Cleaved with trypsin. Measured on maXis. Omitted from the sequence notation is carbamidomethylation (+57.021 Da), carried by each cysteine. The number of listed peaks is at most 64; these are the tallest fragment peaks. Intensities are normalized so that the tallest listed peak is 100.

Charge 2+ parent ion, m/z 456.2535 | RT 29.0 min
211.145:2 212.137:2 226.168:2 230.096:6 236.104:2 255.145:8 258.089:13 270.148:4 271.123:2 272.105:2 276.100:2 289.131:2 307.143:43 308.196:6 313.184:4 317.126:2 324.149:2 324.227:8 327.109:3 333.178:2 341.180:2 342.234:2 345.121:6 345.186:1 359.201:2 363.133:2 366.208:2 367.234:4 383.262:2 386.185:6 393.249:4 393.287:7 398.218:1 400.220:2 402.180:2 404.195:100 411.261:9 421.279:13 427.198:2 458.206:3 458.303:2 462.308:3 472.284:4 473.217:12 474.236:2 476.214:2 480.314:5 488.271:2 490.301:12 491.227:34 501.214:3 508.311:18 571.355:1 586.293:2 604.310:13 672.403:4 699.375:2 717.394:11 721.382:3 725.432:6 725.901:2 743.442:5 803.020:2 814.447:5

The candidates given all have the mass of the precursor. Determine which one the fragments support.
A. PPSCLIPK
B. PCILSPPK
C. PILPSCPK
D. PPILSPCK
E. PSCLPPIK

The answer is D. Matched b and y ions stand at 3 for A, 2 for B, 7 for C, 10 for D and 3 for E.

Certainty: 99%
Matched peaks: 211.15 [internal-PI] | 230.10 [internal-PC-CO] | 258.09 [internal-PC] | 289.13 [y2-H2O] | 307.14 [y2] | 308.20 [b3] | 324.23 [internal-PIL] | 327.11 [internal-SPC-H2O] | 345.12 [internal-SPC] | 359.20 [y6²⁺] | 386.19 [y3-H2O] | 393.29 [a4] | 404.20 [y3] | 411.26 [internal-PILS] | 421.28 [b4] | 458.21 [internal-LSPC] | 473.22 [y4-H2O] | 480.31 [a5] | 490.30 [b5-H2O] | 491.23 [y4] | 508.31 [b5] | 604.31 [y5] | 717.39 [y6] | 814.45 [y7]